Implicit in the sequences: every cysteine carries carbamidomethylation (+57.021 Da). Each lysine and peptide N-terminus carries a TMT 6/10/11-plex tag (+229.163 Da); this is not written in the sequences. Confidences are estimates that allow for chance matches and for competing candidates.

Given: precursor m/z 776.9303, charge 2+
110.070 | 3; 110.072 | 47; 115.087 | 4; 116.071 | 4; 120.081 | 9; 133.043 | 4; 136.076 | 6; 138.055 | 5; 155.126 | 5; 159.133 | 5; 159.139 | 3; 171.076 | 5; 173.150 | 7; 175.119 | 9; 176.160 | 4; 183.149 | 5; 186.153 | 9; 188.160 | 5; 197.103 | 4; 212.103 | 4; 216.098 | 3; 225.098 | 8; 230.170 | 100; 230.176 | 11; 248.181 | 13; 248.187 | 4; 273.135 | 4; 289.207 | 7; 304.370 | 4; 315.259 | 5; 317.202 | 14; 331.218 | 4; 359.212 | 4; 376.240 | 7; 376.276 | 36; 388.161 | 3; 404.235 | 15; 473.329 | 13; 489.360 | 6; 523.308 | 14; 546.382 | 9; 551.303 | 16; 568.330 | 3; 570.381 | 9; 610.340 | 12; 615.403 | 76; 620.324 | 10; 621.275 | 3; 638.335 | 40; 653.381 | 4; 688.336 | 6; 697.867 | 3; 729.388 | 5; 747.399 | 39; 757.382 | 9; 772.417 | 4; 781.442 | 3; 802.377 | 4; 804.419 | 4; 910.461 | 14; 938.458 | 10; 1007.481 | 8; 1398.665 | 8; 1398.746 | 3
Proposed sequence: SSFSHYS(-h2o)GLK (fairly high, 90%)
PTMs: dehydration on S7
Elemental formula: C66[13C]8H111N15[15N]2O19
Theoretical neutral mass: 1551.8451 Da
Explained intensity: 66%
Cleavages seen: 8 of 9
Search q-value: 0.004
From protein: SERPINE1 mRNA-binding protein 1 (SERBP1, Q8NC51)
Protein's organism: Homo sapiens
Observed mass: 1551.846 Da
Residues whose order the peaks leave open: H5-Y6
Explained peaks: imm(H) = 110.072, imm(F) = 120.081, imm(Y) = 136.076, SH-CO internal = 197.103, SH internal = 225.098, cleaved tag = 230.170, a(1) = 289.207, b(1) = 317.202, a(2) = 376.240, y(1) = 376.276, SHY internal = 388.161, b(2) = 404.235, y(2) = 489.360, a(3) = 523.308, y(3) = 546.382, b(3) = 551.303, a(4) = 610.340, y(4) = 615.403, b(4)-H2O = 620.324, b(4) = 638.335, b(5)-H2O = 757.382, a(6) = 910.461, b(6) = 938.458, b(7) = 1007.481

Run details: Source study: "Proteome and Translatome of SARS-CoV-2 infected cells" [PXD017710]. The sample was prepared from Homo sapiens. The sample: run type: fraction series; material: cells; fraction: 8. Digestion: trypsin. Recorded with HCD fragmentation (instrument: Q Exactive HF).